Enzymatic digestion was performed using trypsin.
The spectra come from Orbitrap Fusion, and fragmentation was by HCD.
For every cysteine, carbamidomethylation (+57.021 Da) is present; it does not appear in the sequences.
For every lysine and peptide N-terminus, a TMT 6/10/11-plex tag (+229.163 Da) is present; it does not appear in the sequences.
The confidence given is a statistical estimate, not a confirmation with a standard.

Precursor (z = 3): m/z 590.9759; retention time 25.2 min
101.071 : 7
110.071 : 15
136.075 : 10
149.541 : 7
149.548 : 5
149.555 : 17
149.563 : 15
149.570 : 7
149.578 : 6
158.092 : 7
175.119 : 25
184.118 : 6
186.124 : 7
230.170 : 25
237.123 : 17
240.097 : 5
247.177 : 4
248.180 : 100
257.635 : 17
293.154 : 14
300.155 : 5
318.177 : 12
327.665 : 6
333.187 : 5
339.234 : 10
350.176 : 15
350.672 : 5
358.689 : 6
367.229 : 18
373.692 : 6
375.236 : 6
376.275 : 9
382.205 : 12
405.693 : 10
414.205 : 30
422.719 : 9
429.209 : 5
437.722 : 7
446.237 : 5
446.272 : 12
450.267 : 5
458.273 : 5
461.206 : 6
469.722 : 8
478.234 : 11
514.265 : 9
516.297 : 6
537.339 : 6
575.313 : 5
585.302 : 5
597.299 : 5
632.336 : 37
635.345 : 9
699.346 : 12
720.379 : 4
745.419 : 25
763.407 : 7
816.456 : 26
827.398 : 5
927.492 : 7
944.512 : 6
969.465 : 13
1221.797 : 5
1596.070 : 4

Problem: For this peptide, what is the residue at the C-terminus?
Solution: Arginine [R].

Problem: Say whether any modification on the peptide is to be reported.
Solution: Yes, it is modified: oxidation on M2.

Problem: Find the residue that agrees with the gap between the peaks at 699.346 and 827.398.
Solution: The difference is 128.052, which corresponds to glutamine (Q), residue mass 128.059.

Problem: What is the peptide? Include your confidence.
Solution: HM(+15.99)ANQQALGELSAR - 0.99

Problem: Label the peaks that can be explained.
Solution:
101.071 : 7 [imm. Q]
110.071 : 15 [imm. H]
136.075 : 10 [none]
149.541 : 7 [none]
149.548 : 5 [none]
149.555 : 17 [none]
149.563 : 15 [none]
149.570 : 7 [none]
149.578 : 6 [none]
158.092 : 7 [y_1-NH3]
175.119 : 25 [y_1]
184.118 : 6 [b_1 2+]
186.124 : 7 [none]
230.170 : 25 [whole tag]
237.123 : 17 [none]
240.097 : 5 [none]
247.177 : 4 [none]
248.180 : 100 [none]
257.635 : 17 [b_2 2+]
293.154 : 14 [b_3 2+]
300.155 : 5 [LGE internal]
318.177 : 12 [none]
327.665 : 6 [none]
333.187 : 5 [y_3]
339.234 : 10 [a_1]
350.176 : 15 [b_4 2+]
350.672 : 5 [none]
358.689 : 6 [none]
367.229 : 18 [b_1]
373.692 : 6 [none]
375.236 : 6 [none]
376.275 : 9 [none]
382.205 : 12 [none]
405.693 : 10 [b_5-NH3 2+]
414.205 : 30 [b_5 2+]
422.719 : 9 [none]
429.209 : 5 [none]
437.722 : 7 [none]
446.237 : 5 [none]
446.272 : 12 [y_4]
450.267 : 5 [b_2-CH4SO]
458.273 : 5 [none]
461.206 : 6 [none]
469.722 : 8 [b_6-NH3 2+]
478.234 : 11 [b_6 2+]
514.265 : 9 [b_2]
516.297 : 6 [none]
537.339 : 6 [none]
575.313 : 5 [y_5]
585.302 : 5 [b_3]
597.299 : 5 [none]
632.336 : 37 [y_6]
635.345 : 9 [b_4-CH4SO]
699.346 : 12 [b_4]
720.379 : 4 [none]
745.419 : 25 [y_7]
763.407 : 7 [b_5-CH4SO]
816.456 : 26 [y_8]
827.398 : 5 [b_5]
927.492 : 7 [y_9-NH3]
944.512 : 6 [y_9]
969.465 : 13 [none]
1221.797 : 5 [none]
1596.070 : 4 [none]

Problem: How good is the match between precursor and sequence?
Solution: Theory gives m/z 590.9755; the error is then +0.7 ppm.

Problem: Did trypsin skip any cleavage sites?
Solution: Zero.

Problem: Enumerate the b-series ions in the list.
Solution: b1, b2, b3, b4, b5 and b6.

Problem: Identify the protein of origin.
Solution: Laminin subunit beta-2 (LAMB2, A0A8D0Q8X1), residues 1471 to 1484 (other genes whose proteins hold it: 17).